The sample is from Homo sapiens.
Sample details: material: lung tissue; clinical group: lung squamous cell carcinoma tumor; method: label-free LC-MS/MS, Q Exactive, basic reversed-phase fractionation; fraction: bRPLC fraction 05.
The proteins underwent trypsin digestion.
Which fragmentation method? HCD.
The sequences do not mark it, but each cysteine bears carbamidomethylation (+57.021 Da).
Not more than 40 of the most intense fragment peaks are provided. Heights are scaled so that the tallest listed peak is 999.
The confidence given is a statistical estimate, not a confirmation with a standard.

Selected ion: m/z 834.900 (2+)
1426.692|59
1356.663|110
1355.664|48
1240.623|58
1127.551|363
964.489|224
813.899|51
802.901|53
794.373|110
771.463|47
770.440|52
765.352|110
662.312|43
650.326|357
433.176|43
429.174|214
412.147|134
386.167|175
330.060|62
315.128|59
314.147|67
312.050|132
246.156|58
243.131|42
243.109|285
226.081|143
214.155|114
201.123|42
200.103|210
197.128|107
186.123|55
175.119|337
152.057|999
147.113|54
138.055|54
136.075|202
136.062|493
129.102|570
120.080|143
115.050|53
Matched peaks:
175.119  y1
650.326  y5
765.352  y6
964.489  y8
1127.551  y9
1240.623  y10
1355.664  y11
1426.692  y12
115.050  b1
243.109  b2
314.147  b3
429.174  b4
226.081  b2-NH3
412.147  b4-NH3
200.103  internal-QA
315.128  internal-QAD
120.080  F immonium
136.075  Y immonium
Sequence: [+43.0058]-AQADIYKADFQAER
Certainty: 0.99
Calculated monoisotopic mass: 1667.7903 Da
From protein: NF-kappa-B essential modulator (IKBKG, Q9Y6K9)
Location: 303-316
Protein's organism: Homo sapiens
Residues whose order the peaks leave open: K7-A8, F10-E13